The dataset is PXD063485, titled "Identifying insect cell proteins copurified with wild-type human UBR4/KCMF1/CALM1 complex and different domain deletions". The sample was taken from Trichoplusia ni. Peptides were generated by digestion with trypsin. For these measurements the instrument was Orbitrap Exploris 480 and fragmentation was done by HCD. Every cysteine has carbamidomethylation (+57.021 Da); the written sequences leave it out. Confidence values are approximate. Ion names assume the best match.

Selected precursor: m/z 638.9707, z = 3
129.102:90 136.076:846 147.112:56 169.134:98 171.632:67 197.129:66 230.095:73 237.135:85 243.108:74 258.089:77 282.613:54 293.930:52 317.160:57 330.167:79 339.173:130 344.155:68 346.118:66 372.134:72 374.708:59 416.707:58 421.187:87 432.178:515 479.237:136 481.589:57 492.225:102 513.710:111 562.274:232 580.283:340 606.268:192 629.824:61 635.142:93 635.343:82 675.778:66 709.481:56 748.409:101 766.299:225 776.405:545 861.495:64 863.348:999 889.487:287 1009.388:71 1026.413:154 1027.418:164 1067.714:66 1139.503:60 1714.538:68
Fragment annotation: 147.112 is y1 +K, 421.187 is y3 +CN, 492.225 is y4 +A, 606.268 is y5 +N, 766.299 is y6 +C, 863.348 is y7 +P, 432.178 is y7^2, 1026.413 is y8 +Y, 513.710 is y8^2, 1139.503 is y9 +I, 237.135 is b2 +VH, 479.237 is b4 +NQ, 580.283 is b5 +T, 339.173 is b6^2 +P, 776.405 is b7 +V, 889.487 is b8 +I, 129.102 is y1-H2O, 1009.388 is y8-NH3, 562.274 is b5-H2O, 330.167 is b6-H2O^2, 748.409 is a7, 861.495 is a8, 169.134 is int PV-CO, 197.129 is int PV, 230.095 is int PC-CO, 243.108 is int NQ, 258.089 is int PC, 344.155 is int NQT, 346.118 is int CNA, 372.134 is int PCN, 136.076 is immonium Y, 1027.418 is y8 13C
Interpretation: VHNQTPVIYPCNACNK
Confidence: 99%
Theoretical neutral mass: 1913.8876 Da | Precursor mass error: +1.4 ppm | Share of listed intensity explained: 88% | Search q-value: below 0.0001 | Source protein: Gastrula zinc finger protein xFG20-1-like isoform X2 (LOC113505463, A0A7E5WUL1) | Taxon: Trichoplusia ni | Neutral mass: 1913.890 Da